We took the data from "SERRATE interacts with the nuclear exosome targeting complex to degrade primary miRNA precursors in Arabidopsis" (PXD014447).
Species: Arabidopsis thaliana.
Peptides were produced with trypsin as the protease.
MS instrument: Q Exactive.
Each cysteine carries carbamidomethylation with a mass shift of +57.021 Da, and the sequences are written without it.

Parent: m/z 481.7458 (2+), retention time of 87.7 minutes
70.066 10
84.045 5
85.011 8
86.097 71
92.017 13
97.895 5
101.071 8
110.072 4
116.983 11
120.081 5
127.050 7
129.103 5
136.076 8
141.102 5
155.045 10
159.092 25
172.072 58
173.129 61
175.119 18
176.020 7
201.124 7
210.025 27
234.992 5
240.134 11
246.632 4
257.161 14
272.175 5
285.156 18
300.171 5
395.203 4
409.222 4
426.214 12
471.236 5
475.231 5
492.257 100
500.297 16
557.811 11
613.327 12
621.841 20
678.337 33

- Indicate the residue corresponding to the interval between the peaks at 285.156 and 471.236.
  That is a gap of 186.080, so it matches tryptophan (W) (residue mass 186.079).

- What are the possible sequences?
  GNIWPYGR (0.99)

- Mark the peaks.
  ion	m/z
y(4)	492.257
immonium L/I	86.097
b(2)	172.072
y(5)	678.337
immonium W	159.092
y(1)	175.119
b(3)	285.156
a(3)	257.161
b(2)-NH3	155.045
immonium P	70.066
immonium Y	136.076
y(4)-NH3	475.231
internal IW-CO	272.175
b(4)	471.236
internal IW	300.171
y(4)++	246.632
y(3)	395.203

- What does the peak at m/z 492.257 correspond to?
  m/z 492.257 is y(4): the last 4 residues (PYGR), charge 1+.

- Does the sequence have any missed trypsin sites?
  No, none.